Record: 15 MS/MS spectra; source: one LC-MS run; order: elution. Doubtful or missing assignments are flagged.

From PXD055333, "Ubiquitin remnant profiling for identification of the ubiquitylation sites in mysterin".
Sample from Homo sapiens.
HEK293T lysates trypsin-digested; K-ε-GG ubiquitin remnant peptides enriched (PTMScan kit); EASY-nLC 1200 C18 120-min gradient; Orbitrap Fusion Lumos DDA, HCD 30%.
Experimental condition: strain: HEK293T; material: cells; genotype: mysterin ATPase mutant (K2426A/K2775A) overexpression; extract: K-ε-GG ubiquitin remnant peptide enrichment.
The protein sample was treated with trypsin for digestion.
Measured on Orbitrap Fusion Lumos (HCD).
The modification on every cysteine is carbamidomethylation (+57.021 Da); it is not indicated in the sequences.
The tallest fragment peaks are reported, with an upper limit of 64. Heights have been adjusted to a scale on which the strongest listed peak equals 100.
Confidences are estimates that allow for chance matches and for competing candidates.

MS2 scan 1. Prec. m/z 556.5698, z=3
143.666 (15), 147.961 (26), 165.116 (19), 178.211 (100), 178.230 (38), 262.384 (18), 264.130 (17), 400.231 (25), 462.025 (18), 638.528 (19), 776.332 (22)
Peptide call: SCCK[GG]LEDCTPQR, low, 60%
Peak labels:
143.666 15 ?
147.961 26 ?
165.116 19 ?
178.211 100 ?
178.230 38 ?
262.384 18 ?
264.130 17 ?
400.231 25 y3+
462.025 18 ?
638.528 19 ?
776.332 22 y6+

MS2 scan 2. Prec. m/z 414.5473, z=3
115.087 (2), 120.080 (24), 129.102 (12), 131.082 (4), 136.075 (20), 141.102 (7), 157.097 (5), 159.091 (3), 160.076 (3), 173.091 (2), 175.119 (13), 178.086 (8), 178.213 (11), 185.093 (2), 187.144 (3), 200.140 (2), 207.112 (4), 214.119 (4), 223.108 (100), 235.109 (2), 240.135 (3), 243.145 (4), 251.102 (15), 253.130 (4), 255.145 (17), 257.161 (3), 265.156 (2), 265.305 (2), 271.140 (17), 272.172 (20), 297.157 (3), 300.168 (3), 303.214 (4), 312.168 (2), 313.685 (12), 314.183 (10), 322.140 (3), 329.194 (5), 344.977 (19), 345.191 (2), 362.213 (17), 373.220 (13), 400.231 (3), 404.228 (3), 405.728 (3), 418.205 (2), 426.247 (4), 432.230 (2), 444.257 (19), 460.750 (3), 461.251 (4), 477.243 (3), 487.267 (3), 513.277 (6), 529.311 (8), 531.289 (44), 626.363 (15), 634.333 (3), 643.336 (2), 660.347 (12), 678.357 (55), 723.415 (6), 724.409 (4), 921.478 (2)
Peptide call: SYAK[GG]FSATPR, very high, 99%
Mods: a diglycine remnant of ubiquitin on K4; Calculated monoisotopic mass: 1240.6200 Da
Peak labels:
115.087 2 ?
120.080 24 imm(F)
129.102 12 ?
131.082 4 ?
136.075 20 imm(Y)
141.102 7 ?
157.097 5 ?
159.091 3 ?
160.076 3 ?
173.091 2 int(AT)
175.119 13 y1+
178.086 8 ?
178.213 11 ?
185.093 2 ?
187.144 3 ?
200.140 2 ?
207.112 4 int(YA-CO)
214.119 4 y4-NH3++
223.108 100 a2+
235.109 2 int(YA)
240.135 3 ?
243.145 4 ?
251.102 15 b2+
253.130 4 ?
255.145 17 y2-NH3+
257.161 3 ?
265.156 2 ?
265.305 2 ?
271.140 17 ?
272.172 20 y2+
297.157 3 ?
300.168 3 ?
303.214 4 ?
312.168 2 ?
313.685 12 ?
314.183 10 int(AK[GG])
322.140 3 b3+
329.194 5 ?
344.977 19 ?
345.191 2 ?
362.213 17 ?
373.220 13 y3+
400.231 3 ?
404.228 3 ?
405.728 3 ?
418.205 2 ?
426.247 4 y4-H2O+
432.230 2 ?
444.257 19 y4+
460.750 3 y7++
461.251 4 int(AK[GG]F)
477.243 3 int(YAK[GG])
487.267 3 y8-H2O++
513.277 6 y5-H2O+
529.311 8 ?
531.289 44 y5+
626.363 15 ?
634.333 3 ?
643.336 2 ?
660.347 12 y6-H2O+
678.357 55 y6+
723.415 6 ?
724.409 4 ?
921.478 2 ?

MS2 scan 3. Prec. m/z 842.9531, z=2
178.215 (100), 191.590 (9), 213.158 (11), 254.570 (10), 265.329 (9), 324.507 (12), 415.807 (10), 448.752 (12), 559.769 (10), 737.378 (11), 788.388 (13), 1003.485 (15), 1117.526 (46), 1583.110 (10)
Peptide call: VILK[GG]NSQGEEVAQR, high, 90%
Mods: a diglycine remnant of ubiquitin on K4; Calculated monoisotopic mass: 1683.8904 Da
Peak labels:
178.215 100 ?
191.590 9 ?
213.158 11 b2+
254.570 10 ?
265.329 9 ?
324.507 12 ?
415.807 10 ?
448.752 12 ?
559.769 10 ?
737.378 11 ?
788.388 13 y7+
1003.485 15 y9+
1117.526 46 y10+
1583.110 10 ?

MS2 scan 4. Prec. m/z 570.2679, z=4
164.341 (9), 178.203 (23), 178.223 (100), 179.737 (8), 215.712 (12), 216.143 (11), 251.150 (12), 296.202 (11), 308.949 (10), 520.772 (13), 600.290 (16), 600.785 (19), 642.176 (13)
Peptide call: IHTGDRPYVCPFDGCNK[GG]K, low, 55%; or IHTGDRPYVCPFDGCNKK[GG], very low, 5%
These differ only in where the modification sits.
Peak labels (top candidate):
164.341 9 ?
178.203 23 ?
178.223 100 ?
179.737 8 ?
215.712 12 ?
216.143 11 ?
251.150 12 b2+
296.202 11 ?
308.949 10 ?
520.772 13 ?
600.290 16 b10++
600.785 19 ?
642.176 13 ?

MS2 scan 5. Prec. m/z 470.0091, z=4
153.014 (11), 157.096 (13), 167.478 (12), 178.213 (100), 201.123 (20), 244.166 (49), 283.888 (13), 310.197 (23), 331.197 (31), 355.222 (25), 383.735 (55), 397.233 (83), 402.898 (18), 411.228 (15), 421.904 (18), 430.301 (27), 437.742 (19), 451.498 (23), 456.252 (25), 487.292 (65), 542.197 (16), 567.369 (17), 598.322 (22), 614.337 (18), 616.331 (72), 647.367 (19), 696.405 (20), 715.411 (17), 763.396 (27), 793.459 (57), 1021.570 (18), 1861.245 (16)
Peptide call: KAEVEGK[GG]DLPEHAVLK, low, 55%; or K[GG]AEVEGKDLPEHAVLK, very low, 35%
These differ only in where the modification sits.
Peak labels (top candidate):
153.014 11 ?
157.096 13 ?
167.478 12 ?
178.213 100 ?
201.123 20 ?
244.166 49 ?
283.888 13 ?
310.197 23 ?
331.197 31 ?
355.222 25 ?
383.735 55 ?
397.233 83 y7++
402.898 18 ?
411.228 15 b4-NH3+
421.904 18 y10+++
430.301 27 y4+
437.742 19 ?
451.498 23 ?
456.252 25 ?
487.292 65 ?
542.197 16 ?
567.369 17 ?
598.322 22 ?
614.337 18 ?
616.331 72 ?
647.367 19 ?
696.405 20 y6+
715.411 17 ?
763.396 27 ?
793.459 57 y7+
1021.570 18 y9+
1861.245 16 ?

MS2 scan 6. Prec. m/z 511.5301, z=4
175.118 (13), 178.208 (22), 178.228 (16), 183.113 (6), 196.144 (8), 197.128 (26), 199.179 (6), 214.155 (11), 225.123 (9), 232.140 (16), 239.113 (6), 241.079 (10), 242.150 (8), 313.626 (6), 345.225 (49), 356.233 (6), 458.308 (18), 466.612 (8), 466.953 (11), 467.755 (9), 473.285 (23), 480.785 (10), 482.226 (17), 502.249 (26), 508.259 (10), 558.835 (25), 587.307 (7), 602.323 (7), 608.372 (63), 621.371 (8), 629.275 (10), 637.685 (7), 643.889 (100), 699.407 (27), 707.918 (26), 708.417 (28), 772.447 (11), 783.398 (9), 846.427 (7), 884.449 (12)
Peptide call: QLEEEQAVRPK[GG]YLLGR, very high, 99%
Mods: a diglycine remnant of ubiquitin on K11; Calculated monoisotopic mass: 2042.0909 Da
Peak labels:
175.118 13 y1+
178.208 22 ?
178.228 16 ?
183.113 6 ?
196.144 8 ?
197.128 26 ?
199.179 6 ?
214.155 11 a2+
225.123 9 b2-NH3+
232.140 16 y2+
239.113 6 ?
241.079 10 ?
242.150 8 b2+
313.626 6 ?
345.225 49 y3+
356.233 6 ?
458.308 18 y4+
466.612 8 ?
466.953 11 ?
467.755 9 ?
473.285 23 ?
480.785 10 y7++
482.226 17 b4-H2O+
502.249 26 ?
508.259 10 ?
558.835 25 y8++
587.307 7 ?
602.323 7 ?
608.372 63 y9++
621.371 8 y5+
629.275 10 b5+
637.685 7 ?
643.889 100 y10++
699.407 27 y11-NH3++
707.918 26 y11++
708.417 28 y11++ 13C
772.447 11 ?
783.398 9 ?
846.427 7 ?
884.449 12 ?

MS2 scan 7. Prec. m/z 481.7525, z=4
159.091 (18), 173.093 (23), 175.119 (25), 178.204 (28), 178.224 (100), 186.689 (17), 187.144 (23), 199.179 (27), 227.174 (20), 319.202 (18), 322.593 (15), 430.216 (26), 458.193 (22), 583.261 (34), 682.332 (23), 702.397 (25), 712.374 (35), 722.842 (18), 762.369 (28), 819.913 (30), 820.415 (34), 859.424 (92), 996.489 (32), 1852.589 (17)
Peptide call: ITASEALK[GG]HPWICQR, high, 90%
Mods: a diglycine remnant of ubiquitin on K8; Calculated monoisotopic mass: 1922.9785 Da
Peak labels:
159.091 18 imm(W)
173.093 23 ?
175.119 25 y1+
178.204 28 ?
178.224 100 ?
186.689 17 ?
187.144 23 a2+
199.179 27 ?
227.174 20 ?
319.202 18 ?
322.593 15 ?
430.216 26 y6++
458.193 22 ?
583.261 34 ?
682.332 23 ?
702.397 25 ?
712.374 35 ?
722.842 18 ?
762.369 28 y5+
819.913 30 y12++
820.415 34 y12++ 13C
859.424 92 y6+
996.489 32 y7+
1852.589 17 ?

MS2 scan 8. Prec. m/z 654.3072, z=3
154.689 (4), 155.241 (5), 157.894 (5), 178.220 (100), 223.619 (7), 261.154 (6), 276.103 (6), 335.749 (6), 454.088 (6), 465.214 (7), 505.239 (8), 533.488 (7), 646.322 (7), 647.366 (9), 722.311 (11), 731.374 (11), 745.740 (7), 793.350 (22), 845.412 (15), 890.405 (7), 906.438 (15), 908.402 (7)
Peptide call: K[GG]TSDFNTFLAQEGCTK, high, 90%
Mods: a diglycine remnant of ubiquitin on K1; Calculated monoisotopic mass: 1959.8996 Da
Peak labels:
154.689 4 ?
155.241 5 ?
157.894 5 ?
178.220 100 ?
223.619 7 ?
261.154 6 ?
276.103 6 ?
335.749 6 ?
454.088 6 ?
465.214 7 y4+
505.239 8 ?
533.488 7 ?
646.322 7 ?
647.366 9 ?
722.311 11 y6+
731.374 11 ?
745.740 7 ?
793.350 22 y7+
845.412 15 ?
890.405 7 b7-H2O+
906.438 15 y8+
908.402 7 b7+

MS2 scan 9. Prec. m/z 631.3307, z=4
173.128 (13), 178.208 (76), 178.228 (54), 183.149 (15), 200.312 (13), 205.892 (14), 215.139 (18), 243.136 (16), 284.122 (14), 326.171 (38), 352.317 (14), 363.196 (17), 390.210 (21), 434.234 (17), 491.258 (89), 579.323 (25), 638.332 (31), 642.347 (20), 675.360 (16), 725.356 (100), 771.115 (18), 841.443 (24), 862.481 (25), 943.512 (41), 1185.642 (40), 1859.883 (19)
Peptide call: LEPHK[GG]PQQIPIDSTVSFGASTR, high, 90%
Mods: a diglycine remnant of ubiquitin on K5; Calculated monoisotopic mass: 2521.2925 Da
Peak labels:
173.128 13 ?
178.208 76 ?
178.228 54 ?
183.149 15 ?
200.312 13 ?
205.892 14 ?
215.139 18 a2+
243.136 16 b2+
284.122 14 ?
326.171 38 int(PID)
352.317 14 ?
363.196 17 y3+
390.210 21 ?
434.234 17 y4+
491.258 89 y5+
579.323 25 ?
638.332 31 y6+
642.347 20 ?
675.360 16 ?
725.356 100 y7+
771.115 18 ?
841.443 24 b14-NH3++
862.481 25 ?
943.512 41 ?
1185.642 40 b9+
1859.883 19 ?

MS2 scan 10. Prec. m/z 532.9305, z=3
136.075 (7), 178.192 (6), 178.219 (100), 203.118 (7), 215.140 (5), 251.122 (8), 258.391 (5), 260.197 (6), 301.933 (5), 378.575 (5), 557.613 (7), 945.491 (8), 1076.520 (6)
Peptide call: FMELMQEK[GG]ADLK, high, 85%
Mods: a diglycine remnant of ubiquitin on K8; Calculated monoisotopic mass: 1595.7687 Da
Peak labels:
136.075 7 ?
178.192 6 ?
178.219 100 ?
203.118 7 ?
215.140 5 ?
251.122 8 a2+
258.391 5 ?
260.197 6 y2+
301.933 5 ?
378.575 5 ?
557.613 7 ?
945.491 8 y7+
1076.520 6 y8+

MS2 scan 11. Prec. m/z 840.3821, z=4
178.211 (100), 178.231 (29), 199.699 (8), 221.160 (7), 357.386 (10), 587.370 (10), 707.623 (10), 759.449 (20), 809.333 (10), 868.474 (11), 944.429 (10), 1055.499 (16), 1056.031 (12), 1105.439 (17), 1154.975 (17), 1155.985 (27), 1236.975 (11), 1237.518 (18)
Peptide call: [Gln->pyro-Glu]-QMGTECHYFICDVGNREEVYQTAK[GG]AVR, low, 60%
Peak labels:
178.211 100 ?
178.231 29 ?
199.699 8 ?
221.160 7 ?
357.386 10 ?
587.370 10 y4+
707.623 10 ?
759.449 20 y6+
809.333 10 ?
868.474 11 ?
944.429 10 ?
1055.499 16 ?
1056.031 12 ?
1105.439 17 b18++
1154.975 17 b19++
1155.985 27 ?
1236.975 11 ?
1237.518 18 ?

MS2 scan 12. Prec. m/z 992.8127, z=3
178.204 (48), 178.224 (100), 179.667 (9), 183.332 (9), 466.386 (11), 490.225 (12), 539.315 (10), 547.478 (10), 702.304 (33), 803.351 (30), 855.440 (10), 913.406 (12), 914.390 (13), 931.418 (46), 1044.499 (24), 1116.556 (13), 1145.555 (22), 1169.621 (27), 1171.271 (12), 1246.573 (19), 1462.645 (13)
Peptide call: GCVGGAK[GG]SATIVADLSETTIQTPDGEER, high, 90%
Mods: a diglycine remnant of ubiquitin on K7; Calculated monoisotopic mass: 2975.4142 Da
Peak labels:
178.204 48 ?
178.224 100 ?
179.667 9 ?
183.332 9 ?
466.386 11 ?
490.225 12 y4+
539.315 10 ?
547.478 10 ?
702.304 33 y6+
803.351 30 y7+
855.440 10 ?
913.406 12 y8-H2O+
914.390 13 y8-NH3+
931.418 46 y8+
1044.499 24 y9+
1116.556 13 b11+
1145.555 22 y10+
1169.621 27 ?
1171.271 12 ?
1246.573 19 y11+
1462.645 13 y13+

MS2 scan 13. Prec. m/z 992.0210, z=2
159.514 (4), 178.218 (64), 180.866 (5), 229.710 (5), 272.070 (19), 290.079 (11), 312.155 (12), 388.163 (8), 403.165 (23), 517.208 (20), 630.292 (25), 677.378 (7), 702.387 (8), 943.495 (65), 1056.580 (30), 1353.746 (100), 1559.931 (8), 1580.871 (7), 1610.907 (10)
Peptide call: [Acetyl]-SCINLPTVLPGSPSK[GG]TR, high, 90%
Mods: acetylation on the N-terminus and a diglycine remnant of ubiquitin on K15; Calculated monoisotopic mass: 1982.0255 Da
Peak labels:
159.514 4 ?
178.218 64 ?
180.866 5 ?
229.710 5 ?
272.070 19 b2-H2O+
290.079 11 b2+
312.155 12 ?
388.163 8 int(CIN)
403.165 23 b3+
517.208 20 b4+
630.292 25 b5+
677.378 7 y12++
702.387 8 y5+
943.495 65 y8+
1056.580 30 y9+
1353.746 100 y12+
1559.931 8 ?
1580.871 7 y14+
1610.907 10 ?

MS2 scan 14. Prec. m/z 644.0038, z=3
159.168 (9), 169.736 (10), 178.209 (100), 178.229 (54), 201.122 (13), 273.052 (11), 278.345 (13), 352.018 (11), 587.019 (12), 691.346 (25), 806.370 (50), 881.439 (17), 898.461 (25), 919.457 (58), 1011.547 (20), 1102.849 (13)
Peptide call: DLK[GG]AENLLLDADMNIK, high, 90%
Mods: a diglycine remnant of ubiquitin on K3; Calculated monoisotopic mass: 1928.9877 Da
Peak labels:
159.168 9 ?
169.736 10 ?
178.209 100 ?
178.229 54 ?
201.122 13 a2+
273.052 11 ?
278.345 13 ?
352.018 11 ?
587.019 12 ?
691.346 25 y6+
806.370 50 y7+
881.439 17 b7-NH3+
898.461 25 b7+
919.457 58 y8+
1011.547 20 b8+
1102.849 13 ?

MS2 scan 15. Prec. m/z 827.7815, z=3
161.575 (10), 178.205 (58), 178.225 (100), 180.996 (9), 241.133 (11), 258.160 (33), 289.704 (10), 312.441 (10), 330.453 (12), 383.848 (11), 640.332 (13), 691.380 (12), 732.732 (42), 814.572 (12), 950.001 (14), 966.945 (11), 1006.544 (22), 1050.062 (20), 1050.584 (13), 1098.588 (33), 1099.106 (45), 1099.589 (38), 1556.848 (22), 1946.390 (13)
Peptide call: WVPSLNEVPLHYLK[GG]PNSFVK, moderate, 80%; or WVPSLNEVPLHYLKPNSFVK[GG], very low, 10%
These differ only in where the modification sits.
Peak labels (top candidate):
161.575 10 ?
178.205 58 ?
178.225 100 ?
180.996 9 ?
241.133 11 ?
258.160 33 a2+
289.704 10 ?
312.441 10 ?
330.453 12 ?
383.848 11 ?
640.332 13 ?
691.380 12 y6+
732.732 42 y18+++
814.572 12 ?
950.001 14 y15++
966.945 11 ?
1006.544 22 y16++
1050.062 20 y17++
1050.584 13 ?
1098.588 33 y18++
1099.106 45 ?
1099.589 38 ?
1556.848 22 y12+
1946.390 13 ?